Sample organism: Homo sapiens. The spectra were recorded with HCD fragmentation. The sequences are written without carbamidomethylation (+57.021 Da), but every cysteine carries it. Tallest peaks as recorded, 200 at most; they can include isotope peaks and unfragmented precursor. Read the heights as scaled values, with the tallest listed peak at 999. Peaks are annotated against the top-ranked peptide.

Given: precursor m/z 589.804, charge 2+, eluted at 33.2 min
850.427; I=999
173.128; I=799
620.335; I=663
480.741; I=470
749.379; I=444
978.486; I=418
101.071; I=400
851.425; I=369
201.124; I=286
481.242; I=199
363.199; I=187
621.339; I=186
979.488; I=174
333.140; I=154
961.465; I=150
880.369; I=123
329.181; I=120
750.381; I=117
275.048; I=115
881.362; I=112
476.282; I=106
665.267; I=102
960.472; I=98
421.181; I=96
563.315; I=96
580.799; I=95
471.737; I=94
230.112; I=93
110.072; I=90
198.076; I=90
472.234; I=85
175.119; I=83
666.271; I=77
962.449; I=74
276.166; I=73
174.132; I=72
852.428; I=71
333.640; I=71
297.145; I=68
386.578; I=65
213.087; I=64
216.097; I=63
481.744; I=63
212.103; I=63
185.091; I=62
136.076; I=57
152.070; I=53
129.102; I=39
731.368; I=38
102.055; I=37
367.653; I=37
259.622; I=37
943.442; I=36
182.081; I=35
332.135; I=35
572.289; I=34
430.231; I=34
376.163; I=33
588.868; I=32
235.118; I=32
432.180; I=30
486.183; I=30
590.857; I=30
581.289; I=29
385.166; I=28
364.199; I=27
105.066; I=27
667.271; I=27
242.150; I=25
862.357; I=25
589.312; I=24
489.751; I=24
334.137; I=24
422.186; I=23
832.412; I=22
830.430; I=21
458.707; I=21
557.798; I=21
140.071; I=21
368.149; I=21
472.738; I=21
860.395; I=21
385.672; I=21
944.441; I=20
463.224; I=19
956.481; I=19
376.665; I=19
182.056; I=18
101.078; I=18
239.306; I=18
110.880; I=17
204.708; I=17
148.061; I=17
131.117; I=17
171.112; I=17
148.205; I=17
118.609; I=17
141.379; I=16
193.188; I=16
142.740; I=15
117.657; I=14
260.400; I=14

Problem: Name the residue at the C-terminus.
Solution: Arginine (R).

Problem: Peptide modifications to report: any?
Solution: Modifications to report: none.

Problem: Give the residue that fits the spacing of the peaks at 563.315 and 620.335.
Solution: The observed gap, 57.020, agrees with the residue mass of glycine (G), 57.021.

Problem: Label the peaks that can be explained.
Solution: y8 (850.427) | a2 (173.128) | y6 (620.335) | y9-H2O(2+) (480.741) | y7 (749.379) | y9 (978.486) | immonium Q (101.071) | y8 iso1 (851.425) | b2 (201.124) | y9-H2O(2+) iso1 (481.242) | y3 (363.199) | y6 iso1 (621.339) | y9 iso1 (979.488) | y9-NH3 (961.465) | b3 (329.181) | y7 iso1 (750.381) | y4 (476.282) | y9-H2O (960.472) | y5 (563.315) | prec-H2O(2+) (580.799) | int(QT) (230.112) | y1 (175.119) | y2 (276.166) | a2 iso1 (174.132) | y8 iso2 (852.428) | y9-H2O(2+) iso2 (481.744) | int(QT-H2O) (212.103) | y7-H2O (731.368) | immonium E (102.055) | b4 (430.231) | prec-NH3(2+) (581.289) | y3 iso1 (364.199) | int(LQ) (242.150) | y9(2+) (489.751) | y8-H2O (832.412)

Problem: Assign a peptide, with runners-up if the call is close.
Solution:
1. SLQTEGSLSTR - 99%

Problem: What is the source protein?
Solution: DNA repair protein RAD51 homolog 3 (RAD51C, O43502), residues 356 to 366.

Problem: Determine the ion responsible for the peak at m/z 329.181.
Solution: m/z 329.181: b3, the first 3 residues (SLQ), charge 1+.